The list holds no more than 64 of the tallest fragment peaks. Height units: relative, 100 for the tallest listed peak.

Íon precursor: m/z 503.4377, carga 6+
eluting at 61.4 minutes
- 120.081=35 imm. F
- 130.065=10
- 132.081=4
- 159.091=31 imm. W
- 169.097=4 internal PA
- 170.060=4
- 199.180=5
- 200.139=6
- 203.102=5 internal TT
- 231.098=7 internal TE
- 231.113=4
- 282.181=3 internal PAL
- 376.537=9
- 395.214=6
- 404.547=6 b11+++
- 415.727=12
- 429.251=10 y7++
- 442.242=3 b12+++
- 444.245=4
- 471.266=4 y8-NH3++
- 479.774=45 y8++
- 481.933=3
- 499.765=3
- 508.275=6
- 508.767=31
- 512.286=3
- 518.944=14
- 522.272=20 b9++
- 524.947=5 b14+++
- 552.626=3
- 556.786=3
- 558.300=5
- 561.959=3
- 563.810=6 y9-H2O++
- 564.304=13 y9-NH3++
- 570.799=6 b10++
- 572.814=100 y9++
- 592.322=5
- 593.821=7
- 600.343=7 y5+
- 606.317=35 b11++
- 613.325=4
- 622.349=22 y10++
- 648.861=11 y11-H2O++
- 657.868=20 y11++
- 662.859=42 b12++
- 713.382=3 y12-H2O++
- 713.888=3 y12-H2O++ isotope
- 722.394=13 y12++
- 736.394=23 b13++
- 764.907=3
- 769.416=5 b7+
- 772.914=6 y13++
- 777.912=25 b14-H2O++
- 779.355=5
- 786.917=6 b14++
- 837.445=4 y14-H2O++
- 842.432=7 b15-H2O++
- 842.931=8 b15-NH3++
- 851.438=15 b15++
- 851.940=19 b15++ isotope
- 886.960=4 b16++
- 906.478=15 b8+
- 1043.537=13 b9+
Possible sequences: {"VIRSPSEHHPALFTEAVWTTRPAREK": 0.99}
Calculated mass: 3014.5839 Da
Explained intensity: 79%
Protein match: Actin-like protein 6A isoform X1 (LOC113499955, A0A7E5W841)

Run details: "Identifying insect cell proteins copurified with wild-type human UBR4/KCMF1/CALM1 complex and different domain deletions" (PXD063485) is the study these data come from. Sample species: Trichoplusia ni. Sample details: strain: High Five cells; material: purified recombinant human UBR4/KCMF1/CALM1 complex with copurified insect proteins; extract: HisTrap affinity and size-exclusion purification. The peptides come from proteins digested with trypsin. Instrument: Orbitrap Exploris 480; fragmentation: HCD.